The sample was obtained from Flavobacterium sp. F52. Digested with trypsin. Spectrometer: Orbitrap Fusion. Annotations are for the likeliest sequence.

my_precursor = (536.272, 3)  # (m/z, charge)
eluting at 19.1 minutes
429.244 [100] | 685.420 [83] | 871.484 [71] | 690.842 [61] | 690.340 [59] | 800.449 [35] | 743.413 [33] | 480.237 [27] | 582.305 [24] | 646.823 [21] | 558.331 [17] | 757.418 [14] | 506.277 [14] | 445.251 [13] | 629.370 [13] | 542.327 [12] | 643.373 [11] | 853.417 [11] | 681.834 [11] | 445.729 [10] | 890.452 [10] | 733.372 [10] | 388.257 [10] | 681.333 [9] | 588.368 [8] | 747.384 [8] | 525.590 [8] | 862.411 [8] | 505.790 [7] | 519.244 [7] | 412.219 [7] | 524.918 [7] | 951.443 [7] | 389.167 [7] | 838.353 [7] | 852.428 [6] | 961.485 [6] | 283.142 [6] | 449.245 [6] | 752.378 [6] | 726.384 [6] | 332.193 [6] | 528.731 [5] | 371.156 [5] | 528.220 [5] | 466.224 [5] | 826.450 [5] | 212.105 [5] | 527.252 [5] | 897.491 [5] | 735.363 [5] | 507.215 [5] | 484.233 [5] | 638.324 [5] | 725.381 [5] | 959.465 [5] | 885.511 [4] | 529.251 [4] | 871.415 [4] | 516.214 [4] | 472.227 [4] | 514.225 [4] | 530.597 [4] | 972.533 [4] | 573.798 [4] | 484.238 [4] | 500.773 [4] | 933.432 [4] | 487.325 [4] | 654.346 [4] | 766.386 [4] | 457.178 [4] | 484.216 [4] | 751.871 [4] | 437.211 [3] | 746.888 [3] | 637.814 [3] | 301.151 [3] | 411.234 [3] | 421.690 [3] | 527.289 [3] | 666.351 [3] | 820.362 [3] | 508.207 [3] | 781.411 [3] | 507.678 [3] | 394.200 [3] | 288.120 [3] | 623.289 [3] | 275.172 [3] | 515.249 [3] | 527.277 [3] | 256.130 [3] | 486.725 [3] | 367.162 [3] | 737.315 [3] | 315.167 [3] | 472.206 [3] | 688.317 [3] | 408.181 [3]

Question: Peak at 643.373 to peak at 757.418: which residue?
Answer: The spacing comes out at 114.045. That corresponds to asparagine (N), residue mass 114.043.

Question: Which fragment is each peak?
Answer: y4 429.244 | y12²⁺+i 690.842 | y12²⁺ 690.340 | y10²⁺ 582.305 | y11²⁺ 646.823 | y7 757.418 | y5 542.327 | y6 643.373 | y12-NH3²⁺ 681.834 | y12-H2O²⁺ 681.333 | y4-NH3 412.219 | y3 332.193 | y8 885.511 | precursor-NH3³⁺ 530.597 | y10-NH3²⁺ 573.798 | y9²⁺ 500.773 | y13²⁺ 746.888 | y11-H2O²⁺ 637.814 | y4-H2O 411.234 | b3 315.167

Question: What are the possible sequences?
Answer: {"NLSEYDKNTIPNAK": "99%"}

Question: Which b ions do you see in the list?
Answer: b3.